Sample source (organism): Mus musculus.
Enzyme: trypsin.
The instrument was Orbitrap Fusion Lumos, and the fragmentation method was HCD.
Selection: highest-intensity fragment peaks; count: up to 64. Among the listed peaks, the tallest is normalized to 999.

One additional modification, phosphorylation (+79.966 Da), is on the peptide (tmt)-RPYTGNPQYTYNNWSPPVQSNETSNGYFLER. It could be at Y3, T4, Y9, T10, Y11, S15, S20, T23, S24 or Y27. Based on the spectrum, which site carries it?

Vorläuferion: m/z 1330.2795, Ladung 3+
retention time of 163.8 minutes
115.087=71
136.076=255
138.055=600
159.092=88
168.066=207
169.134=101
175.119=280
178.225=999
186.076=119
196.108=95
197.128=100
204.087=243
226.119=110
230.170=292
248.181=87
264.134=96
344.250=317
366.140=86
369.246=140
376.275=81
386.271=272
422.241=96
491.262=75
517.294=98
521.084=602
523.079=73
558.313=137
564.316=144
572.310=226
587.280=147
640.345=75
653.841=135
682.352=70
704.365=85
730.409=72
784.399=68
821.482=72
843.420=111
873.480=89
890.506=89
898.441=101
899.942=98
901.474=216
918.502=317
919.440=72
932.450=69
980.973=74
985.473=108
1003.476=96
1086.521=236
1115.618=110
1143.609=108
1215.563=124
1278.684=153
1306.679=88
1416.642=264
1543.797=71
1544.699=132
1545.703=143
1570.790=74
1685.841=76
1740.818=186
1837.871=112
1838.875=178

Putting the modification on S15 matches b(13)++ at 899.942 and b(11)+ at 1570.790; putting it on Y11 does not. ion(s): b(10)++ at 704.365, b(13)++ at 899.942 and b(11)+ at 1570.790 | fits: S15 | does not fit: T10. y(12)+ at 1416.642, y(13)+ at 1544.699 and y(15)+ at 1740.818: consistent with S15, not with S20. Modified at S15: (tmt)-RPYTGNPQYTYNNWS(ph)PPVQSNETSNGYFLER.

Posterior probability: 99%
Assigned peaks:
136.076  imm(Y)
159.092  imm(W)
175.119  y(1)+
230.170  whole tag
386.271  b(1)+
422.241  PPVQ internal
564.316  y(4)+
572.310  b(8)++
653.841  b(9)++
704.365  b(10)++
730.409  b(4)-NH3+
784.399  y(6)+
890.506  a(6)+
898.441  y(7)+
899.942  b(13)++
901.474  b(6)-NH3+
918.502  b(6)+
919.440  y(16)++
985.473  y(8)+
1086.521  y(9)+
1115.618  a(8)+
1143.609  b(8)+
1215.563  y(10)+
1278.684  a(9)+
1306.679  b(9)+
1416.642  y(12)+
1544.699  y(13)+
1545.703  y(13)+ M+1
1570.790  b(11)+
1740.818  y(15)+
1837.871  y(16)+
1838.875  y(16)+ M+1